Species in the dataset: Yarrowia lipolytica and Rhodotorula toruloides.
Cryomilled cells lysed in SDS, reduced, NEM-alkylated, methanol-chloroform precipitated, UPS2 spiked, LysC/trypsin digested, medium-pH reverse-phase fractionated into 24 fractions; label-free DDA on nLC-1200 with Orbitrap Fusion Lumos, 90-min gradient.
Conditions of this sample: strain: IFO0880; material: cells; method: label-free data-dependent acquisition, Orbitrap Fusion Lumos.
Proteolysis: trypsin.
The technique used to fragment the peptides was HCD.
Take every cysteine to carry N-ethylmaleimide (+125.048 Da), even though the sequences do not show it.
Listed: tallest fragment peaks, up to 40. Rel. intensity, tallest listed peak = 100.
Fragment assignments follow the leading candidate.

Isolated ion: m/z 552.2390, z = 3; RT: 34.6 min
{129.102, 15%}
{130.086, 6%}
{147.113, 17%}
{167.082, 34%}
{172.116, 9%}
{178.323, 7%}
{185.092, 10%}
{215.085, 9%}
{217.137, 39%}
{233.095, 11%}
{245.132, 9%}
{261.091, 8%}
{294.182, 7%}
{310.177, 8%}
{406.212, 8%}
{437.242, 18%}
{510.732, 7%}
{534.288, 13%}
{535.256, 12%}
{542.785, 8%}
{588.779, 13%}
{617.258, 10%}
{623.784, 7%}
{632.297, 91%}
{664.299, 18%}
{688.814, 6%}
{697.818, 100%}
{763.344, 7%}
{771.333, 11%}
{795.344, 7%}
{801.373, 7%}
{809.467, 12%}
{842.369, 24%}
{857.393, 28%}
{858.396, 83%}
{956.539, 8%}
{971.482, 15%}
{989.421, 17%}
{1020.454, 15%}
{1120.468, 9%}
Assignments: y1+ +K = 147.11, y3+ +MQ = 406.21, y4+ +E = 535.26, y5+ +E = 664.30, y6+ +M = 795.34, y9+ +PGA = 1020.45, y9++ = 510.73, y10++ +R = 588.78, y11++ +S = 632.30, y12++ +M = 697.82, y13++ +M = 763.34, b2+ +EM = 261.09, b10+ = 1120.47, y1-H2O+ = 129.10, y1-NH3+ = 130.09, y11-NH3++ = 623.78, y12-H2O++ = 688.81, b5-H2O+ = 617.26, b7-H2O+ = 771.33, b8-H2O+ = 842.37, a2+ = 233.10
Match: EMMSRPGAMEEMQK - 99%
Modified residues: none
Formula: C65H111N19O23S4
Calculated mass: 1653.6983 Da
Share of listed intensity explained: 54%
Cleavages seen: 10 of 13
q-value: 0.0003